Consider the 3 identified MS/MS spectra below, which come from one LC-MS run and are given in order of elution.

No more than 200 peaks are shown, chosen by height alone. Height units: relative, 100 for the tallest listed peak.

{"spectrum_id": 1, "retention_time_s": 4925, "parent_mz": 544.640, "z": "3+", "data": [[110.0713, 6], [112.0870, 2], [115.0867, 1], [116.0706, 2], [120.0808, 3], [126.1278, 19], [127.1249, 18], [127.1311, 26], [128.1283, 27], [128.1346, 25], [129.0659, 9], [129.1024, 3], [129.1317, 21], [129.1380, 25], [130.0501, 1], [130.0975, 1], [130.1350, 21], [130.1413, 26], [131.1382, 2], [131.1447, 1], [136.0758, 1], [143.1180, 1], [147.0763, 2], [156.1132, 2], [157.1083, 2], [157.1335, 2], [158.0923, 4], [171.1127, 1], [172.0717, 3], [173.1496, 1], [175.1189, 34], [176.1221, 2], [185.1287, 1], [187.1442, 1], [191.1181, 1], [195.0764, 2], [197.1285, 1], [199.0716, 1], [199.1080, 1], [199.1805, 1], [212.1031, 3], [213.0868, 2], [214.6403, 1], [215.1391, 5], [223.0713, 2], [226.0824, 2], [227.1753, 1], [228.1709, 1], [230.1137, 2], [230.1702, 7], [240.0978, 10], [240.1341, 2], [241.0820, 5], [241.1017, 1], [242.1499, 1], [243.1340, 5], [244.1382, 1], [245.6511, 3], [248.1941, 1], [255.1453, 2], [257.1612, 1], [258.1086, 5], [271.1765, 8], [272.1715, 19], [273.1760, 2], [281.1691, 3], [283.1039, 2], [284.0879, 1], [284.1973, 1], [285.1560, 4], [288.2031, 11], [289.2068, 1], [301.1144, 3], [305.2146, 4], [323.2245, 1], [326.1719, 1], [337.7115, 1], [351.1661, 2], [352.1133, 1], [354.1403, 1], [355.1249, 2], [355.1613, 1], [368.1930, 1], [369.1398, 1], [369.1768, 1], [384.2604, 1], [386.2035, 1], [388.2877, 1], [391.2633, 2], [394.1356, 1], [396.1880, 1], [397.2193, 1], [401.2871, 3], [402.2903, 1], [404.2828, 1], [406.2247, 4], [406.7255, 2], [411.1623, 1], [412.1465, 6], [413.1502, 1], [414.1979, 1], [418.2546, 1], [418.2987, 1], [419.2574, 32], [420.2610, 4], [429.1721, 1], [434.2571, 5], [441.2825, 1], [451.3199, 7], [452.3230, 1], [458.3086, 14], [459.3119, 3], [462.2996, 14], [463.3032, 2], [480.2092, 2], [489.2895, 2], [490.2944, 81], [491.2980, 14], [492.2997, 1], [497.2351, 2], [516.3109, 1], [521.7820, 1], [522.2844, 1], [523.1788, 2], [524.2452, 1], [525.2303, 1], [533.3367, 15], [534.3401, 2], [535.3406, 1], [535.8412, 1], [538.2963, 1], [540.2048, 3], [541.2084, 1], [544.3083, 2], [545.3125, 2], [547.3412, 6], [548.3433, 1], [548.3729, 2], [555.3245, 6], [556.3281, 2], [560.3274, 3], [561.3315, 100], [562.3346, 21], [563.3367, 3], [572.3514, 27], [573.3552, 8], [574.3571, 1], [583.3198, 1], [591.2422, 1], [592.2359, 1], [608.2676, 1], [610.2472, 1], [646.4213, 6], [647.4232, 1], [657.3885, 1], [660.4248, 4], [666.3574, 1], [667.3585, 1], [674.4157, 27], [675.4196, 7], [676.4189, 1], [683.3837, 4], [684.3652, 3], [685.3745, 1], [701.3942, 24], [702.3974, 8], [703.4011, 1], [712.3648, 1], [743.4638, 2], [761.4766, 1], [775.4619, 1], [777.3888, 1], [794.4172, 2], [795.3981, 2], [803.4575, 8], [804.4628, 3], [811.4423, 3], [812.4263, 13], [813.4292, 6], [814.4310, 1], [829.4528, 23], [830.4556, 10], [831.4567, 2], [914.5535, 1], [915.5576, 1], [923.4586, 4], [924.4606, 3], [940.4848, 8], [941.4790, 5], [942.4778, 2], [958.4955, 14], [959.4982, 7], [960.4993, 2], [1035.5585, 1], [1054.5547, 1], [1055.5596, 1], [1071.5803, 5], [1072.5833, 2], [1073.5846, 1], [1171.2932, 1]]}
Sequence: (tmtpro)-NAALEQENGLLR, probability 99%
Intensity explained: 81%; Bonds covered: 11 of 11; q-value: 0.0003; Organism: Homo sapiens
Peak annotations:
112.0870 imm(R-17)
126.1278 reporter ion
127.1249 reporter ion
127.1311 reporter ion
128.1283 reporter ion
128.1346 reporter ion
129.1317 reporter ion
129.1380 reporter ion
130.1350 reporter ion
130.1413 reporter ion
131.1382 reporter ion
131.1447 reporter ion
143.1180 int GL-28
157.1083 y1-18
157.1335 int AL-28
158.0923 y1-17
171.1127 int GL
172.0717 int NG
175.1189 y1
176.1221 y1 iso1
185.1287 int AL
199.1805 int LL-28
215.1391 int LE-28
227.1753 int LL
230.1137 int EQ-28
240.0978 int EQ-18
241.1017 int EQ-18 iso1
243.1340 int LE
244.1382 int LE iso1
258.1086 int EQ
271.1765 y2-17
283.1039 int ENG-18
284.1973 int GLL
285.1560 int NGL
288.2031 y2
289.2068 y2 iso1
301.1144 int ENG
305.2146 cleaved tag
384.2604 y3-17
391.2633 a1
401.2871 y3
402.2903 y3 iso1
406.2247 y7-18^2+
406.7255 y7-18^2+ iso1
414.1979 int ENGL
419.2574 b1
420.2610 b1 iso1
429.1721 int QENG
441.2825 y4-17
458.3086 y4
459.3119 y4 iso1
462.2996 a2
463.3032 a2 iso1
490.2944 b2
491.2980 b2 iso1
492.2997 b2 iso2
533.3367 a3
534.3401 a3 iso1
535.3406 a3 iso2
555.3245 y5-17
556.3281 y5-17 iso1
561.3315 b3
562.3346 b3 iso1
563.3367 b3 iso2
572.3514 y5
573.3552 y5 iso1
574.3571 y5 iso2
646.4213 a4
647.4232 a4 iso1
657.3885 b4-17
674.4157 b4
675.4196 b4 iso1
676.4189 b4 iso2
683.3837 y6-18
684.3652 y6-17
685.3745 y6-17 iso1
701.3942 y6
702.3974 y6 iso1
703.4011 y6 iso2
775.4619 a5
803.4575 b5
804.4628 b5 iso1
811.4423 y7-18
812.4263 y7-17
813.4292 y7-17 iso1
814.4310 y7-17 iso2
829.4528 y7
830.4556 y7 iso1
831.4567 y7 iso2
940.4848 y8-18
958.4955 y8
959.4982 y8 iso1
960.4993 y8 iso2
1054.5547 y9-17
1055.5596 y9-17 iso1
1071.5803 y9
1072.5833 y9 iso1
1073.5846 y9 iso2

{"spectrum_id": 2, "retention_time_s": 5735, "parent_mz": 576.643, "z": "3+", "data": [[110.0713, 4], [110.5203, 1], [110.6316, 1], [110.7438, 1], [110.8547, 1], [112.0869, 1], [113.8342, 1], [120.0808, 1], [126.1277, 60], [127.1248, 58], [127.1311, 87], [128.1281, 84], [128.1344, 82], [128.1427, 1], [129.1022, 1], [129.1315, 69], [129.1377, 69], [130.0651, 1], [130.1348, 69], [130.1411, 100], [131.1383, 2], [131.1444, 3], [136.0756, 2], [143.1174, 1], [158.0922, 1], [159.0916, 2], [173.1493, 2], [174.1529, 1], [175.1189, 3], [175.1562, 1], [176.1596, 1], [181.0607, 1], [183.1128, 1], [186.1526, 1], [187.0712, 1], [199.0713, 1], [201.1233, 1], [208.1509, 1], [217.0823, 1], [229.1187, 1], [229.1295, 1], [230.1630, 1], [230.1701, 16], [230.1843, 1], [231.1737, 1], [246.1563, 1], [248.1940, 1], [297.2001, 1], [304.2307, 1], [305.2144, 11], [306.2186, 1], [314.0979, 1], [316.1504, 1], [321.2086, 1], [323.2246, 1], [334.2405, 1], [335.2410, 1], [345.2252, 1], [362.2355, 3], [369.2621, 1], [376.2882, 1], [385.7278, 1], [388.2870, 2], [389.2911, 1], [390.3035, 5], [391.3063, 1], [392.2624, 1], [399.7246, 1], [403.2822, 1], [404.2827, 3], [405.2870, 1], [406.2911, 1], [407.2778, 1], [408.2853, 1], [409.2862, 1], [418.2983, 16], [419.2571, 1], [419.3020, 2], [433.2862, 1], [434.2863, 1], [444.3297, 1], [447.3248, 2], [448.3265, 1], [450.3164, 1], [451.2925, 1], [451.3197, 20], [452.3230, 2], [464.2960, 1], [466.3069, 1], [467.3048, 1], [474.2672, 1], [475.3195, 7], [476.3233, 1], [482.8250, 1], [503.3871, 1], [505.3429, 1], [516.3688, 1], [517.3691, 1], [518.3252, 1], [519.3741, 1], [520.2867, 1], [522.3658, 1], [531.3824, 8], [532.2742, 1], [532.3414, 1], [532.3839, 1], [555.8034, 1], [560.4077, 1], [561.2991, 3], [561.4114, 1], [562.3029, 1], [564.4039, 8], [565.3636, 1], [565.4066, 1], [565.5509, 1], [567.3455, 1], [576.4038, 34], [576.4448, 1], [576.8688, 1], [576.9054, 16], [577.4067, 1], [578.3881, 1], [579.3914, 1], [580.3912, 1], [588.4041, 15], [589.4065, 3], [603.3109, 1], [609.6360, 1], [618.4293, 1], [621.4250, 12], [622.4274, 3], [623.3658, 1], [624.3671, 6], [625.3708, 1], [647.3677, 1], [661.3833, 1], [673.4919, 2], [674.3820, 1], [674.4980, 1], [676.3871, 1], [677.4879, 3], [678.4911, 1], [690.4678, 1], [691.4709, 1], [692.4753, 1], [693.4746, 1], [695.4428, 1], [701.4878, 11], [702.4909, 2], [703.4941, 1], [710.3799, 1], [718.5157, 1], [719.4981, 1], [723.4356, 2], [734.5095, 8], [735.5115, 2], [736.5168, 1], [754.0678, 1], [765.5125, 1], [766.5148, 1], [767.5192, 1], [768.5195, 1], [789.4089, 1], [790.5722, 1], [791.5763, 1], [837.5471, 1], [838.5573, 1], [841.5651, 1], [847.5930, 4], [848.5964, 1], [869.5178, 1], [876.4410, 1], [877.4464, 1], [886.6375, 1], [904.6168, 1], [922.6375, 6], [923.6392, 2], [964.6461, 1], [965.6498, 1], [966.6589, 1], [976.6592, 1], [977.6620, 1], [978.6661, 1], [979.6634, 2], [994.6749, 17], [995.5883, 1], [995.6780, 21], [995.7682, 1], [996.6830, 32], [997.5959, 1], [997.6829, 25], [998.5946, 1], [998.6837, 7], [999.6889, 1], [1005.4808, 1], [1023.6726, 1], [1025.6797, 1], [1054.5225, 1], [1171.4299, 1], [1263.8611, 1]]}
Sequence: (tmtpro)-VYGVESDLSEVAR, probability 90%
Intensity explained: 64%; Bonds covered: 12 of 12; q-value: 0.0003; Organism: Homo sapiens
Peak annotations:
112.0869 imm(R-17)
126.1277 reporter ion
127.1248 reporter ion
127.1311 reporter ion
128.1281 reporter ion
128.1344 reporter ion
128.1427 reporter ion
129.1315 reporter ion
129.1377 reporter ion
130.1348 reporter ion
130.1411 reporter ion
131.1383 reporter ion
131.1444 reporter ion
136.0756 imm(Y)
158.0922 y1-17
175.1189 y1
229.1295 y2-17
246.1563 y2
305.2144 cleaved tag
306.2186 cleaved tag iso1
345.2252 y3
376.2882 a1
404.2827 b1
405.2870 b1 iso1
474.2672 y4
561.2991 y5
562.3029 y5 iso1
567.3455 b2
624.3671 b3
625.3708 b3 iso1
674.3820 y6
695.4428 a4
723.4356 b4
789.4089 y7
876.4410 y8
877.4464 y8 iso1
1005.4808 y9

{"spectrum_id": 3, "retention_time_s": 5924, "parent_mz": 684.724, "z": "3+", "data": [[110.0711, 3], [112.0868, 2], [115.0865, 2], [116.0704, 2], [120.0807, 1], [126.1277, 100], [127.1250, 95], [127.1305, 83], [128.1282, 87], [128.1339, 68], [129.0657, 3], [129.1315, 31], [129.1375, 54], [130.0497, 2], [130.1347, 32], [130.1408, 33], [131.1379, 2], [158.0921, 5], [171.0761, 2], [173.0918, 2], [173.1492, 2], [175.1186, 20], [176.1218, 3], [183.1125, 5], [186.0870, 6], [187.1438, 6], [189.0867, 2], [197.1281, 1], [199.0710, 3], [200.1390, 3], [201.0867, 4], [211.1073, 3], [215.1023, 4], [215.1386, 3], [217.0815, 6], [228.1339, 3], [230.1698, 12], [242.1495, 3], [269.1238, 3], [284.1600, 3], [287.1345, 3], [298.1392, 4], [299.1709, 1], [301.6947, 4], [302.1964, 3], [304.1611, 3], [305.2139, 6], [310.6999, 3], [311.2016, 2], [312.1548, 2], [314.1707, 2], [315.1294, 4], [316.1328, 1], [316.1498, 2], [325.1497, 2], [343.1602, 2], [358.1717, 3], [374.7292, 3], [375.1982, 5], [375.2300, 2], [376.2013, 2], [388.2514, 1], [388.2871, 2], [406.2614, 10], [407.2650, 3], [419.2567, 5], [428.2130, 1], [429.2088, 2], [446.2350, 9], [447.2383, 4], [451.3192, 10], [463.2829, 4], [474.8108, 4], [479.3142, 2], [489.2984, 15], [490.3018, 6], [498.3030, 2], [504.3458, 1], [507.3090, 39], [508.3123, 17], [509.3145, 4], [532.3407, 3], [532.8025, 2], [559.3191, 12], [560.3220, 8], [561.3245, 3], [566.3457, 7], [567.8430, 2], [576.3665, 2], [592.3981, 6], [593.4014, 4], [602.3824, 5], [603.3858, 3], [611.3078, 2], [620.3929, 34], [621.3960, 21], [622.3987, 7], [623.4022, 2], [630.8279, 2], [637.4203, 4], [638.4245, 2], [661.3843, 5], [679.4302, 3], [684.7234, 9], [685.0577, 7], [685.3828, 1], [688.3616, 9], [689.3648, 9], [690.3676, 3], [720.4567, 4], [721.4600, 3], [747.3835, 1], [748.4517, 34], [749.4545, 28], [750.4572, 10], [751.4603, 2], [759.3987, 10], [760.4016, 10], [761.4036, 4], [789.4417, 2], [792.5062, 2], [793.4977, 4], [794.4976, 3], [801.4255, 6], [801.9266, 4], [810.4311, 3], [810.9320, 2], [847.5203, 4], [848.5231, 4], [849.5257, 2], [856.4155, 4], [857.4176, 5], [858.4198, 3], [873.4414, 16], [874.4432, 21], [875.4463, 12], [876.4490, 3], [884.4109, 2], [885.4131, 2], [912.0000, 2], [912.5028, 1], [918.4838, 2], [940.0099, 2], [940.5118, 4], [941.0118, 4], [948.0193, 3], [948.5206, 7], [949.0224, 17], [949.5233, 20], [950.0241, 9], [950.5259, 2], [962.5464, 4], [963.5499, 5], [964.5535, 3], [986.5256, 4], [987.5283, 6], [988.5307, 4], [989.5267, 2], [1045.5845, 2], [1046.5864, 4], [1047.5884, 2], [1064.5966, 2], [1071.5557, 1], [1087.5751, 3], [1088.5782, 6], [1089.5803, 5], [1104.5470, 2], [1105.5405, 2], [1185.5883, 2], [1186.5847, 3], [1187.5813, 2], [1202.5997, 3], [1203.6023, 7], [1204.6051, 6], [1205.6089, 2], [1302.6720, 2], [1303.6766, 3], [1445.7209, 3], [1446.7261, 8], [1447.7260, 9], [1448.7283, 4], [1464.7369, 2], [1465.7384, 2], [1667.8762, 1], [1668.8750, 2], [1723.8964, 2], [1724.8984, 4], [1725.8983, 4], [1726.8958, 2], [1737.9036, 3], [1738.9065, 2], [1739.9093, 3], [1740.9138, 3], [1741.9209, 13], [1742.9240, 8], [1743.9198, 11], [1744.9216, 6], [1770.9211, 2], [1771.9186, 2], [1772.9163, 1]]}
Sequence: (tmtpro)-NLEQEADRLIDK(tmtpro), probability 90%
Intensity explained: 44%; Bonds covered: 10 of 11; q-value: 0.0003; Organism: Homo sapiens
Peak annotations:
112.0868 imm(R-17)
126.1277 reporter ion
127.1250 reporter ion
127.1305 reporter ion
128.1282 reporter ion
128.1339 reporter ion
129.1315 reporter ion
129.1375 reporter ion
130.1347 reporter ion
130.1408 reporter ion
131.1379 reporter ion
305.2139 cleaved tag
388.2514 y4-17^2+
419.2567 b1
451.3192 y1
474.8108 y5^2+
504.3458 a2
532.3407 b2
566.3457 y2
567.8430 y7^2+
630.8279 b8^2+
661.3843 b3
679.4302 y3
684.7234 parent^3+
685.0577 parent^3+ iso1
789.4417 b4
792.5062 y4
801.4255 b11^2+
801.9266 b11^2+ iso1
918.4838 b5
1104.5470 b7
1105.5405 b7 iso1
Probably co-isolated: (tmtpro)-TTLQVDTLNAELAAER, charge 3, m/z 683.71; its peaks: y1 175.1186, y2 304.1611, y3 375.1982, y4 446.2350, b2 507.3090, y5 559.3191, b3 620.3929, y6 688.3616, b4 748.4517, y7 759.3987, b5 847.5203, y8 873.4414, b6 962.5464, y9 986.5256, y10 1087.5751, y11 1202.5997

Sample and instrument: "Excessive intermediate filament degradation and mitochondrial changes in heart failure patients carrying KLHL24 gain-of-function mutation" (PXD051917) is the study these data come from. Species: Homo sapiens. Protease used: trypsin. MS instrument: Orbitrap Exploris 480 | fragmentation: HCD.